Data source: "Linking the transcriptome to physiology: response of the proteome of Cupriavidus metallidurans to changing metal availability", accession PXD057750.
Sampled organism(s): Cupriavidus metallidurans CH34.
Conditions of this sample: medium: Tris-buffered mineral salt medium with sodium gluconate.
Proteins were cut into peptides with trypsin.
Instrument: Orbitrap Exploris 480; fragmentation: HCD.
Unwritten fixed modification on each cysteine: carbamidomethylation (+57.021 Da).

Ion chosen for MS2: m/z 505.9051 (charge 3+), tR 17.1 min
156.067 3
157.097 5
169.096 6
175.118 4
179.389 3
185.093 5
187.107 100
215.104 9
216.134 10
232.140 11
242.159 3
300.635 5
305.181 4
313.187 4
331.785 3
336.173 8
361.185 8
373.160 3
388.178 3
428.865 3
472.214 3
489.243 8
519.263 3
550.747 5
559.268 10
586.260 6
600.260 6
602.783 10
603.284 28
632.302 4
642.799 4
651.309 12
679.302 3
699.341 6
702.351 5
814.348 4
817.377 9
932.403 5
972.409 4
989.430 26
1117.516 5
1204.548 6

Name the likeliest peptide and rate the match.
* DVPSKGDDVNQEGR | near certain, 99%

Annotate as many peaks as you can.
int. PS-CO at 157.097, y1 at 175.118, int. PS at 185.093, a2 at 187.107, b2 at 215.104, int. SK at 216.134, y2 at 232.140, int. PSK at 313.187, y3 at 361.185, y4-NH3 at 472.214, y4 at 489.243, y10-NH3(2+) at 550.747, y10(2+) at 559.268, y5-NH3 at 586.260, int. PSKGDD at 600.260, y11(2+) at 602.783, y5 at 603.284, b12(2+) at 642.799, y12(2+) at 651.309, b7 at 699.341, y6 at 702.351, b8 at 814.348, y7 at 817.377, y8 at 932.403, y9-NH3 at 972.409, y9 at 989.430, y10 at 1117.516, y11 at 1204.548

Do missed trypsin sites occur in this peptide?
1, located after K5.

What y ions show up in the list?
y1, y2, y3, y4, y5, y6, y7, y8, y9, y10, y11 and y12.

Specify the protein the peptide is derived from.
Phospholipid-binding protein (ybhB, Q1LRC1), residues 59 to 72.